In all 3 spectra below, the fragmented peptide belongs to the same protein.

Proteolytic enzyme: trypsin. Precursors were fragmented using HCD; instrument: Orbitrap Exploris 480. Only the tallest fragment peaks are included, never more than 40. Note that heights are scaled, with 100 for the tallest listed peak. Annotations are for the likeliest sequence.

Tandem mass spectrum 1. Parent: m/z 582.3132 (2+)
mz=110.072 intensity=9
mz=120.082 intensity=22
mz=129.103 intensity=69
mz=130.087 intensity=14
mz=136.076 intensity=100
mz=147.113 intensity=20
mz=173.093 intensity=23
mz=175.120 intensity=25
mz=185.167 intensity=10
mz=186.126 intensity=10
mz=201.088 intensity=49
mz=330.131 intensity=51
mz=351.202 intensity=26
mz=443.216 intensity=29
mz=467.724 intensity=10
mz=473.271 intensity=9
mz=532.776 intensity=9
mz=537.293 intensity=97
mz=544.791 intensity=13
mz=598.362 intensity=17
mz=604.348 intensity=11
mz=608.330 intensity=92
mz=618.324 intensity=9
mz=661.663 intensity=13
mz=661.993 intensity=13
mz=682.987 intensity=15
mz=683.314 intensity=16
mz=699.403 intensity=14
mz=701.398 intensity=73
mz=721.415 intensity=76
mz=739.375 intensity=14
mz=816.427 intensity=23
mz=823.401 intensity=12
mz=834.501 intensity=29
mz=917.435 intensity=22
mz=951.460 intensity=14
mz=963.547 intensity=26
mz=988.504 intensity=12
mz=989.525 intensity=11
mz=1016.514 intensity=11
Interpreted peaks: imm. H (110.072), a_2 (173.093), y_1 (175.120), b_2 (201.088), b_3 (330.131), b_4 (443.216), y_9-H2O^2 (473.271), y_5 (537.293), y_6 (608.330), y_7 (721.415), y_8 (834.501), y_9 (963.547)
Proposed peptide: AEELLAPHGAR (prob. 99%)

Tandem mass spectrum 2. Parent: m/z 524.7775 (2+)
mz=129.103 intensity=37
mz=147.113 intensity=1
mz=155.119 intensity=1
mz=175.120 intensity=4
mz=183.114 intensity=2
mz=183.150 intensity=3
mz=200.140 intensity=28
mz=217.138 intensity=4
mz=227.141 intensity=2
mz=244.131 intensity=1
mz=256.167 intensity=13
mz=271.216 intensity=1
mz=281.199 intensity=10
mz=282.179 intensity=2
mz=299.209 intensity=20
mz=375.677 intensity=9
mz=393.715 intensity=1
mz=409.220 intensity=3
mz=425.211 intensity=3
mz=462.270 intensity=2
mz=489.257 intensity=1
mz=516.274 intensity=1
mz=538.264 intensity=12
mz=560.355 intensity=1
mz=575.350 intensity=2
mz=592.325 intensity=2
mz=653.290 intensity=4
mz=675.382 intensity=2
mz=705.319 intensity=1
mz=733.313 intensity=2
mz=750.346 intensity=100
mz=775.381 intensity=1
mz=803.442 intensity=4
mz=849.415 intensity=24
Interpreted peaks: y_1 (175.120), b_2-NH3 (183.114), b_2 (200.140), a_3 (271.216), b_3-H2O (281.199), b_3-NH3 (282.179), b_3 (299.209), y_6^2 (375.677), y_3 (409.220), y_7^2 (425.211), y_8^2 (489.257), y_4 (538.264), y_5 (653.290), y_6-NH3 (733.313), y_6 (750.346), y_7 (849.415)
Proposed peptide: AKVPDEYAR (prob. 99%)

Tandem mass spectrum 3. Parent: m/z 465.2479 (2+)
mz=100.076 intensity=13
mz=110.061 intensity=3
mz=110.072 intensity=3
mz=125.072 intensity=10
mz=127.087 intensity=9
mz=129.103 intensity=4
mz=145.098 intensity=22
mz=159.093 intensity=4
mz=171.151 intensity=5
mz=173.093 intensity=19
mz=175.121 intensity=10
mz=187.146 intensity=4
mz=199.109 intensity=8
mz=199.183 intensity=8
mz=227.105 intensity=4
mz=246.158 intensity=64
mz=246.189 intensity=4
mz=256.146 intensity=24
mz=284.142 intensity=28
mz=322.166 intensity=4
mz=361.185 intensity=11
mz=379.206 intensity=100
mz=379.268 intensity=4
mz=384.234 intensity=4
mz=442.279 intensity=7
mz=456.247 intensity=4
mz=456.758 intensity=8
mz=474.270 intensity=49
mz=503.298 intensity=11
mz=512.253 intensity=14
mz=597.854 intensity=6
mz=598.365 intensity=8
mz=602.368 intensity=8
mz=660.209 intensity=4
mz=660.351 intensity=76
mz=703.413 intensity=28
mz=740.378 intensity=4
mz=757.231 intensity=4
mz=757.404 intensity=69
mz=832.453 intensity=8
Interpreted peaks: a_2 (145.098), imm. W (159.093), b_2 (173.093), y_1 (175.121), TP internal (199.109), y_2 (246.158), PW-CO internal (256.146), PW internal (284.142), y_5-NH3^2 (322.166), y_3 (361.185), y_6^2 (379.206), p-H2O^2 (456.247), y_4 (474.270), PWLD internal (512.253), y_5 (660.351), y_6-NH3 (740.378), y_6 (757.404)
Proposed peptide: ATPWLDAR (prob. 99%)

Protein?
Glutamate--cysteine ligase (C3Y92_10885, A0A4P6I1N4, Solidesulfovibrio carbinolicus).

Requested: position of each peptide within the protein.
AEELLAPHGAR (88-98), ATPWLDAR (185-192), AKVPDEYAR (322-330).

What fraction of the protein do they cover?
Coverage by residue: 28 of 421 (7%).